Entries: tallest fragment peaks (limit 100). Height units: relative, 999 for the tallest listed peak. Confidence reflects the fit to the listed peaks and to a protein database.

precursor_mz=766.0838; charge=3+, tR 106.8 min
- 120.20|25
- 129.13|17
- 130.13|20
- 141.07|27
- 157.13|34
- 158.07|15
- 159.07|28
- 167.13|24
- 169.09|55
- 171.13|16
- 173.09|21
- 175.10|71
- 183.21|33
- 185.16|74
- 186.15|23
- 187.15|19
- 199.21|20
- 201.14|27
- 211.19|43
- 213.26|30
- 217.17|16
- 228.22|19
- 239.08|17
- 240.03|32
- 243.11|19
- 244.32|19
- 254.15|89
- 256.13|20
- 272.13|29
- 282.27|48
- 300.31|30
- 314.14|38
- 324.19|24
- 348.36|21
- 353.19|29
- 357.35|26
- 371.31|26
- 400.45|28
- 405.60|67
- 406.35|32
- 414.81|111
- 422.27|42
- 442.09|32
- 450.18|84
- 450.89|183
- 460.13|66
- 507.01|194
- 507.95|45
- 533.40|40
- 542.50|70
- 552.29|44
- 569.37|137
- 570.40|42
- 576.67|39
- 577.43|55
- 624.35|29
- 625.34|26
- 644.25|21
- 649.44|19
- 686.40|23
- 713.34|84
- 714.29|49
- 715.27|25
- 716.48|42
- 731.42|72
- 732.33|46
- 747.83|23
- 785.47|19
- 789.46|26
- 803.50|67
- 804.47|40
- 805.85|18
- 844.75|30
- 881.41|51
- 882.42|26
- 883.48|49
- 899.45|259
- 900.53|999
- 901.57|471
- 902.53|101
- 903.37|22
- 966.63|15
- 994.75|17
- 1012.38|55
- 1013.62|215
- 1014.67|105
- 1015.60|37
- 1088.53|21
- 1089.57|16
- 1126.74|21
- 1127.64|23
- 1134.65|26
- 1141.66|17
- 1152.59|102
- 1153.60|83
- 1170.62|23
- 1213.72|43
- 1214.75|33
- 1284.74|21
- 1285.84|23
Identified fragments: y1-H2O = 157.13; y1 = 175.10; b9^2 = 414.81; b10^2 = 450.18; y8^2 = 450.89; b5 = 460.13; b11^2 = 507.01; y5 = 569.37; y5 isotope = 570.40; b7 = 644.25; b8-H2O = 713.34; b8-H2O isotope = 714.29; y6 = 716.48; b8 = 731.42; y7 = 803.50; y7 isotope = 804.47; b10-H2O = 881.41; b10-H2O isotope = 882.42; y8-NH3 = 883.48; b10 = 899.45; y8 = 900.53; y8 isotope = 901.57; b11 = 1012.38; y9 = 1013.62; y9 isotope = 1014.67; y10 = 1126.74; b13-H2O = 1152.59; b13-H2O isotope = 1153.60; b13 = 1170.62; y11 = 1213.72; y11 isotope = 1214.75; y12 = 1284.74
Peptide call: M(+15.99)PGGTPSSPALASILPSFPALLR (0.99)
Modifications: oxidation on M1
Elemental formula: C104H170N26O30S
Monoisotopic mass: 2295.2297 Da
Bonds covered: 14 of 22
From protein: 3-hydroxyacyl-CoA dehydrogenase (MSMEG_5720, A0R465)
Protein positions: 228-250
Observed mass: 2295.230 Da

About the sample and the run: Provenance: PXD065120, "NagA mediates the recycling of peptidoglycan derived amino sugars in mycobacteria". The sample was sourced from Mycolicibacterium smegmatis. Sample conditions: material: whole cells; medium: Middlebrook 7H9; time: mid-exponential phase (OD600 0.8); genotype: wild type. The protease used was trypsin. Which instrument? Orbitrap Fusion. Low-resolution MS/MS; allow 0.5 m/z on fragment masses.